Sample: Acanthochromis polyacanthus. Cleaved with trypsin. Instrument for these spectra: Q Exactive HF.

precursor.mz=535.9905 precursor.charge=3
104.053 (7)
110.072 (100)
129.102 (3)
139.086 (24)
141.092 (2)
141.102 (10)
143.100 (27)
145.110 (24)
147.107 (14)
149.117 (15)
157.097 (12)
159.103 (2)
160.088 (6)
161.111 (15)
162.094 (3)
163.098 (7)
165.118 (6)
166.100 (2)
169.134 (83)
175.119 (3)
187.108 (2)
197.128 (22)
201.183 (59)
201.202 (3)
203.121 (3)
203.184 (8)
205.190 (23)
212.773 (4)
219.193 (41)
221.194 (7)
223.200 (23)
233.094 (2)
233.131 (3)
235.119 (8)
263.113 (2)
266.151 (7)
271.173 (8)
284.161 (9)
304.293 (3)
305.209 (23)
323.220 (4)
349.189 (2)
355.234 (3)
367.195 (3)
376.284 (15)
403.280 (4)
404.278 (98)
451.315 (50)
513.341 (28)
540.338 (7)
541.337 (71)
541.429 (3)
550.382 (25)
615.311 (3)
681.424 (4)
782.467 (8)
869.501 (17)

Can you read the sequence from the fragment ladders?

Given a precursor m/z of 535.9905 and a charge of 3+, the neutral mass equals 1604.950 Da.

Reading the y ions from the C-terminus, with water plus a proton (19.018) as the start:
y1 451.315: +432.297 = K(+304.21)
y2 550.382: +99.067 = V
y3 681.424: +131.042 = M
y4 782.467: +101.043 = T
y5 869.501: +87.034 = S
Spacing between the final y ion and MH+: 736.46 = an open gap

b-ion ladder, read starting at the N-terminus, from a single proton (1.007):
b1 404.278: +403.271 = V with the terminal +304.21
b2 541.337: +137.059 = H

Given the precursor mass, the b ion at 541.337 and the y ion at 869.501 break bonds that are 196.13 apart: possibly P + V

Reading, N- to C-terminus: [+304.2054]-VH<gap 196.13>STMVK[+304.2054] (unresolved stretches are given as masses).

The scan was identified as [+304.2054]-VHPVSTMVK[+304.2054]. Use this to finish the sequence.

PV weighs 196.121, for the gap of 196.13.
Peptide mass: 1604.953 Da (calculated).

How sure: near certain, 99%
Ion assignments: 110.072: imm(H); 404.278: b1; 169.134: internal PV-28; 541.337: b2; 451.315: y1; 513.341: a2; 550.382: y2; 305.209: intact tag; 197.128: internal PV; 869.501: y5; 376.284: a1; 284.161: internal PVS; 782.467: y4; 235.119: internal HP; 271.173: b2^2+; 266.151: internal PVS-18; 104.053: imm(M); 681.424: y3; 615.311: internal PVSTMV; 187.108: internal VS; 233.094: internal TM